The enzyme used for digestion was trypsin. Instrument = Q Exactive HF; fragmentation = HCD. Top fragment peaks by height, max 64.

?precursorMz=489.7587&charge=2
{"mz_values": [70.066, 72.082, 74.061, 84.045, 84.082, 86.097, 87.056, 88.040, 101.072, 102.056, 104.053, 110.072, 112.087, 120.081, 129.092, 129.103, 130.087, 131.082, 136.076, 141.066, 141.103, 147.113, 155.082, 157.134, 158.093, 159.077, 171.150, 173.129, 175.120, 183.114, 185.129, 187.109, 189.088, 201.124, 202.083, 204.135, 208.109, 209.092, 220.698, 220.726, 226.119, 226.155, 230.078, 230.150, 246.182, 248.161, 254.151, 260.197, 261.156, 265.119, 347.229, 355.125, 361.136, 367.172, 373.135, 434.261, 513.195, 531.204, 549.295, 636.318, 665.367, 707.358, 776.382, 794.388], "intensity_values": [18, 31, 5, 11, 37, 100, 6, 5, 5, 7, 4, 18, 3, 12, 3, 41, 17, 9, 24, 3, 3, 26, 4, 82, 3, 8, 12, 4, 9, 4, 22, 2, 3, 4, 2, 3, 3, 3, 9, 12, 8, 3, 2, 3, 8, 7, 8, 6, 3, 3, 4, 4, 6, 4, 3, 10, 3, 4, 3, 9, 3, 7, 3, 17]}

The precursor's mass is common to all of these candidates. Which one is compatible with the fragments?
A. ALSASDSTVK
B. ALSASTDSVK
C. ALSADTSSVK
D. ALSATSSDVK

A, peptide ALSASDSTVK. Matched b and y ions per candidate: 9 for A, 7 for B, 6 for C and 6 for D.

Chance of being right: 99%
Matched peaks: 147.11 y1 +K | 246.18 y2 +V | 347.23 y3 +T | 434.26 y4 +S | 549.30 y5 +D | 636.32 y6 +S | 707.36 y7 +A | 794.39 y8 +S | 185.13 b2 +AL | 129.10 y1-H2O | 130.09 y1-NH3 | 776.38 y8-H2O | 254.15 b3-H2O | 157.13 a2 | 131.08 int. SA-CO | 141.07 int. SA-H2O | 159.08 int. SA | 173.13 int. LS-CO | 183.11 int. LS-H2O | 189.09 int. ST | 201.12 int. LS | 361.14 int. SASD | 72.08 imm V | 74.06 imm T | 84.08 imm K-NH3 | 86.10 imm L/I | 88.04 imm D